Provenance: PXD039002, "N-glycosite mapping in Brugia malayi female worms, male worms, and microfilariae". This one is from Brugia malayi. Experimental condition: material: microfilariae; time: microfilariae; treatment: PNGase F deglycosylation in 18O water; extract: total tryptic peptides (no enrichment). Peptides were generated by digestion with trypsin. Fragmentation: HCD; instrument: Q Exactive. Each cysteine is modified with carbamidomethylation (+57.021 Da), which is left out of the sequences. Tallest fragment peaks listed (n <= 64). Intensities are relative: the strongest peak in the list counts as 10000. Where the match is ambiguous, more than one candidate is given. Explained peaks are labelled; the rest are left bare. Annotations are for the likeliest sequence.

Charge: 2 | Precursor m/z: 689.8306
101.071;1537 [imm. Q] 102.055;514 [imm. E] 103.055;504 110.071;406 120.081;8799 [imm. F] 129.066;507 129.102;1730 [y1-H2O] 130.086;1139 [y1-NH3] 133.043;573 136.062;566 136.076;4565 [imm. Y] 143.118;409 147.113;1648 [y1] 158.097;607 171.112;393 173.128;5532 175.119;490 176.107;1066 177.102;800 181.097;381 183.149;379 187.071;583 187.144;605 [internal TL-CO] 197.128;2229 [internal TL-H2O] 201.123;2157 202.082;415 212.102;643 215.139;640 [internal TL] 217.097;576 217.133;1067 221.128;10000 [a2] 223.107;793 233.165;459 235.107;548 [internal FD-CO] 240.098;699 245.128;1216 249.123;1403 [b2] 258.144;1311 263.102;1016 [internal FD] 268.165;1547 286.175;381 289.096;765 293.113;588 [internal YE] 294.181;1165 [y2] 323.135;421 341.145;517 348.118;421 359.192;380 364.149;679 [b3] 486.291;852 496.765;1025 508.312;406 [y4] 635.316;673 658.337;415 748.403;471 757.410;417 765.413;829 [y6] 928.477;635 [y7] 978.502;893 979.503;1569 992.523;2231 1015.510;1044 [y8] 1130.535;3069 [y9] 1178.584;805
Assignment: TFDSYEQTLFK (firm)
Elemental formula: C64H91N13O21 | Intensity explained: 55% | Bonds covered: 7 of 10 | Taxon: Brugia malayi | Order taken from the database: T1-F2, E6-Q7, T8-L9